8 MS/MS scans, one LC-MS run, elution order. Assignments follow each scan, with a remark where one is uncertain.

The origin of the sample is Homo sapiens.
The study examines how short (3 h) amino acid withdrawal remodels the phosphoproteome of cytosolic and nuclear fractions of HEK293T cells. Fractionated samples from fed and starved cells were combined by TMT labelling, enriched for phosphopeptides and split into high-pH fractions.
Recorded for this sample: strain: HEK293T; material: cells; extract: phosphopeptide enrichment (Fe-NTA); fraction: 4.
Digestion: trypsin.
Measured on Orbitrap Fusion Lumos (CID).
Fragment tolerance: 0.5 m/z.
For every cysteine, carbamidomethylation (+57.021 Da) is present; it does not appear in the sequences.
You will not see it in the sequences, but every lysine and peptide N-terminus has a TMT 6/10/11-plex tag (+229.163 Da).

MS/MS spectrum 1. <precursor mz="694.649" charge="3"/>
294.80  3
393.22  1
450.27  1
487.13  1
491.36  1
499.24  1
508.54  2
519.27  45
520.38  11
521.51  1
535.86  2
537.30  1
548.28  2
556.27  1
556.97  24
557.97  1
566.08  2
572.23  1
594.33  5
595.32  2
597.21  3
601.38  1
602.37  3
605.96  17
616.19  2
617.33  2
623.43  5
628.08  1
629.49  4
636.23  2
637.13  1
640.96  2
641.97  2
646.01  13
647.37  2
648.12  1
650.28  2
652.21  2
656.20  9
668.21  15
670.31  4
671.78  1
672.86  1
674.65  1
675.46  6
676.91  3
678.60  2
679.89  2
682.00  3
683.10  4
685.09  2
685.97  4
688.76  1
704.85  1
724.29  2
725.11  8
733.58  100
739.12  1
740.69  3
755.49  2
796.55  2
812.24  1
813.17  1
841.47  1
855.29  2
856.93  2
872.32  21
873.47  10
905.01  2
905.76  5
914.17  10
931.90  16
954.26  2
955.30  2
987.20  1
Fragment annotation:
ion	m/z
y7	872.32
y12 2+	733.58
b8 2+	605.96
b3-H3PO4	519.27
b4-H3PO4	616.19
b8-H3PO4 2+	556.97
b14-H3PO4 2+	905.76
b3-H3PO4 iso1	520.38
y7 iso1	873.47
Ranked matches:
- YGS[Phospho]PPQRDPNWNGER	very high, 99%

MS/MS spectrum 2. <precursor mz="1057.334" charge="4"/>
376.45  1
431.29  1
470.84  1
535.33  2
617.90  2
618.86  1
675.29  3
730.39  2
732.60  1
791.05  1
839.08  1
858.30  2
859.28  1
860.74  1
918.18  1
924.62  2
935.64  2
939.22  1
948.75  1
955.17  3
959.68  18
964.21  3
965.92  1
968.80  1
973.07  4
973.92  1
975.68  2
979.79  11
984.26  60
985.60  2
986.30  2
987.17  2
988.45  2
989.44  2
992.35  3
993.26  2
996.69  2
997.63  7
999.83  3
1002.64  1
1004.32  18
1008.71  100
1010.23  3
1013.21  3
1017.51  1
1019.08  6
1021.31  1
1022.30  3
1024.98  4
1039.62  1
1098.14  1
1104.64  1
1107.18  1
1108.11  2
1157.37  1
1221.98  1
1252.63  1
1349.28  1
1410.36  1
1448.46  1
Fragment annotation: nothing assigned
Ranked matches: no peptide assigned

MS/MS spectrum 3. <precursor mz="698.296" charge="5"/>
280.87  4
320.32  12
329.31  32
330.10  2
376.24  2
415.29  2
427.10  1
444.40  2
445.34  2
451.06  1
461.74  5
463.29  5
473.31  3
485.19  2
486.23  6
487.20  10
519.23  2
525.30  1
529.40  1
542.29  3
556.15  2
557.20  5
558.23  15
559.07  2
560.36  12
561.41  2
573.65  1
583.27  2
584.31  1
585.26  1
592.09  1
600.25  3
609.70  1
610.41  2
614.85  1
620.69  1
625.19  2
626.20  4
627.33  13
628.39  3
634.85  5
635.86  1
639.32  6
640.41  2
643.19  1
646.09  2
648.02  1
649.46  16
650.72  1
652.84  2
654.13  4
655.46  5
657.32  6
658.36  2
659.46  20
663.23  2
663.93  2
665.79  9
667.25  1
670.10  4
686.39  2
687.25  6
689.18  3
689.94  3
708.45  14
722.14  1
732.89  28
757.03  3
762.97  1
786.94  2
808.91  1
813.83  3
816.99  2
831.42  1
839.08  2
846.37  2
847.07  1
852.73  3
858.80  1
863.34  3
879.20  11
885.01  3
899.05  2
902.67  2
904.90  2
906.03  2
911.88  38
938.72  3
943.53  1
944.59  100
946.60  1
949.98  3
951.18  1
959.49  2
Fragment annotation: nothing assigned
Ranked matches: no reliable match

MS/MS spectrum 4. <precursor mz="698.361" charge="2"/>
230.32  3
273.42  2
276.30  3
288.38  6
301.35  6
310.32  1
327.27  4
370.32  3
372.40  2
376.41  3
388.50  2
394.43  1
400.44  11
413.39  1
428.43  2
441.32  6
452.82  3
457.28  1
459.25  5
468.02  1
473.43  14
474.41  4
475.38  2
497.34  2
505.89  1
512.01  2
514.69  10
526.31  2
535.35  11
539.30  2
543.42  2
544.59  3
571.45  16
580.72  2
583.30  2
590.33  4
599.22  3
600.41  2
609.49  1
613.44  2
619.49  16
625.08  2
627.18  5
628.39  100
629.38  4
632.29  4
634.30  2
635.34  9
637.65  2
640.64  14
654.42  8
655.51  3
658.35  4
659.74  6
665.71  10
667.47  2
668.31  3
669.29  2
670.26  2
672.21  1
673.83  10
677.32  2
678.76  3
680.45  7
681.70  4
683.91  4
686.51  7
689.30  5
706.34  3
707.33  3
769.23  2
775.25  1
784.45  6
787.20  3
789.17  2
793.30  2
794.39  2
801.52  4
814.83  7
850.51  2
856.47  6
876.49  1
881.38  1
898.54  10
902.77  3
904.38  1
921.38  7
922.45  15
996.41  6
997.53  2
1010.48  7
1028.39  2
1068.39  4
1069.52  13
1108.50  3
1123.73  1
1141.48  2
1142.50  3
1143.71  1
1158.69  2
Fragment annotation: nothing assigned
Ranked matches: unidentified

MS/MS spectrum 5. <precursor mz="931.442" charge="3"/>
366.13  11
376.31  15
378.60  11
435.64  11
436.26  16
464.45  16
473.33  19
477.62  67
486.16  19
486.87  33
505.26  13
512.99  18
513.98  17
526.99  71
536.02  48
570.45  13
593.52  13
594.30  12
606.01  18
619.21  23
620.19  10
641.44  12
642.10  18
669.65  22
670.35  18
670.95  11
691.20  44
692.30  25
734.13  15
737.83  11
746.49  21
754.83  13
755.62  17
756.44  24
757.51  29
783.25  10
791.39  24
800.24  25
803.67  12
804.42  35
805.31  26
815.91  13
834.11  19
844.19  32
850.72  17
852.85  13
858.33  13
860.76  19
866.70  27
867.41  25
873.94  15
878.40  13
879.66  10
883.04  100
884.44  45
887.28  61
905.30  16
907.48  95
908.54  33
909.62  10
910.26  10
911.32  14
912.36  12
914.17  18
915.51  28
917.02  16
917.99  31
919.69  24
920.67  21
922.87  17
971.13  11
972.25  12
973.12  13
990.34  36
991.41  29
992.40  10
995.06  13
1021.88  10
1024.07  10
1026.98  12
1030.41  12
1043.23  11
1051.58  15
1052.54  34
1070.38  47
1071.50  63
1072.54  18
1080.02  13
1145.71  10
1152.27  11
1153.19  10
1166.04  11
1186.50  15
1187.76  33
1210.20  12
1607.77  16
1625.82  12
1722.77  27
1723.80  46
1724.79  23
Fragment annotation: nothing assigned
Ranked matches: none found

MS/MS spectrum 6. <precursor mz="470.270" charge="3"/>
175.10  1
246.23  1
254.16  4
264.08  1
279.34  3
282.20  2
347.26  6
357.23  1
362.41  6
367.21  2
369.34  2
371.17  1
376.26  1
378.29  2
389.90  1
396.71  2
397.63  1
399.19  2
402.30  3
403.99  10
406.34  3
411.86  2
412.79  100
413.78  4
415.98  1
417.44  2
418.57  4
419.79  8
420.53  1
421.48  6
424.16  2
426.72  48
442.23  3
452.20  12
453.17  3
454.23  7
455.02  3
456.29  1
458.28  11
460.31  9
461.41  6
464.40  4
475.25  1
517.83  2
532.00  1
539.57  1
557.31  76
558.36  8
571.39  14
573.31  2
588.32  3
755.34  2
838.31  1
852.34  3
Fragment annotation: nothing assigned
Ranked matches: no confident match

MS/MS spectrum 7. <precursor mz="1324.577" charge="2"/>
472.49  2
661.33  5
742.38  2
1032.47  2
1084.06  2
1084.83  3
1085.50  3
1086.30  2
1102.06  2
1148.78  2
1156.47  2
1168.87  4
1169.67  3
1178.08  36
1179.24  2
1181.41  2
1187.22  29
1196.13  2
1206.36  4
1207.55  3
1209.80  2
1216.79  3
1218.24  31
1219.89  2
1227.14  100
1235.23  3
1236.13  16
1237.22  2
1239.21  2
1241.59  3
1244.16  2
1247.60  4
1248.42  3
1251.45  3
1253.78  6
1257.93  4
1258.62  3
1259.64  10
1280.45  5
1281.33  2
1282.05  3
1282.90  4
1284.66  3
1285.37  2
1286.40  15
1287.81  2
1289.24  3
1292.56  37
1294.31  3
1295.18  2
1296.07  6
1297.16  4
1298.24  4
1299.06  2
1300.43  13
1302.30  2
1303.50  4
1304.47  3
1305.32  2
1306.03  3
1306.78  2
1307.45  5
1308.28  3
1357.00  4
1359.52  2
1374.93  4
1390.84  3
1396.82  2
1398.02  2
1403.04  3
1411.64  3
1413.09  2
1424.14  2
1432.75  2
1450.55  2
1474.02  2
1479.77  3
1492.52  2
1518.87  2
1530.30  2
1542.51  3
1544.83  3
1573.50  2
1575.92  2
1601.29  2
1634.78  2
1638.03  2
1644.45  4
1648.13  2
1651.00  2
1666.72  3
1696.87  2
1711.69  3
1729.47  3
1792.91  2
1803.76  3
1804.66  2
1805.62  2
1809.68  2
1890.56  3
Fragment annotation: nothing assigned
Ranked matches: none found

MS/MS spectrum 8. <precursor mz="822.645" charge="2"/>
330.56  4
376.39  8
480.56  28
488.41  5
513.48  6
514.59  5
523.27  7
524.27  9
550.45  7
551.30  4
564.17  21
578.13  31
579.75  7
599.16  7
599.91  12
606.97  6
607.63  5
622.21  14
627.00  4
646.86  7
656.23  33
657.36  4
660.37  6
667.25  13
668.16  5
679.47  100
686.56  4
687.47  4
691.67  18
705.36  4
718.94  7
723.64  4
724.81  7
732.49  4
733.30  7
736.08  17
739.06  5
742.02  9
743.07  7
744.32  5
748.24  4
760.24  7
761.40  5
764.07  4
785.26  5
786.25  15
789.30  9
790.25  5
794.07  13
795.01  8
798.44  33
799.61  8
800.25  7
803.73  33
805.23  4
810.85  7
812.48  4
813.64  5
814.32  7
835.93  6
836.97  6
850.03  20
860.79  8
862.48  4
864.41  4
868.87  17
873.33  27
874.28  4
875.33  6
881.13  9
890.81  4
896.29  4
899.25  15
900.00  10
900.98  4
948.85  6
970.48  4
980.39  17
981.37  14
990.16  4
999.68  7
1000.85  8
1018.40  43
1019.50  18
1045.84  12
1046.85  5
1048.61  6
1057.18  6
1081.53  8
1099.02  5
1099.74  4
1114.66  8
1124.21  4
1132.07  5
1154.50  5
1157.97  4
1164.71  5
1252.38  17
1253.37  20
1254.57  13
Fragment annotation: nothing assigned
Ranked matches: no peptide assigned